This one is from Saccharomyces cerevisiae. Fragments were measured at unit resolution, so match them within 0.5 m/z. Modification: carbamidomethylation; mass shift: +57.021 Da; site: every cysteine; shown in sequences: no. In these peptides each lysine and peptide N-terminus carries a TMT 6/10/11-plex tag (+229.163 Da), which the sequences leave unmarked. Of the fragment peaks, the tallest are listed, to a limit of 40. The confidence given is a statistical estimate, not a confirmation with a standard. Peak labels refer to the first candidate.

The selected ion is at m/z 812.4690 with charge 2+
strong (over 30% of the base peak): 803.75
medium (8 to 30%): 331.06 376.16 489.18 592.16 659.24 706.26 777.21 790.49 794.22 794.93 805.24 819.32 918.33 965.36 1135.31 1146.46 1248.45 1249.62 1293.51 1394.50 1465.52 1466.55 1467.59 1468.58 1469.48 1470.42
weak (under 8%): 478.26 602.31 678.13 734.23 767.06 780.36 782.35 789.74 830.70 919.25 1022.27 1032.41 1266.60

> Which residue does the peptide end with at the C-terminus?
Lysine [K].

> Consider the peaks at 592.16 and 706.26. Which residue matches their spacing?
The match is asparagine (N): gap 114.10, residue mass 114.04.

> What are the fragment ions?
376.16 is y1 +K; 489.18 is y2 +L; 602.31 is y3 +L; 659.24 is y4 +G; 819.32 is y5 +C; 918.33 is y6 +V; 1032.41 is y7 +N; 1146.46 is y8 +N; 1293.51 is y9 +F; 331.06 is b1 +T; 478.26 is b2 +F; 592.16 is b3 +N; 706.26 is b4 +N; 805.24 is b5 +V; 965.36 is b6 +C; 1022.27 is b7 +G; 1135.31 is b8 +L; 1248.45 is b9 +L; 678.13 is a4; 803.75 is prec-H2O(2+); 919.25 is y6 iso1; 1249.62 is b9 iso1

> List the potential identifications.
1. TFNNVCGLLK (confident, 99%)

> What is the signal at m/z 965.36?
m/z 965.36 is assigned as b6, that is, the first 6 residues (TFNNVC), charge 1+.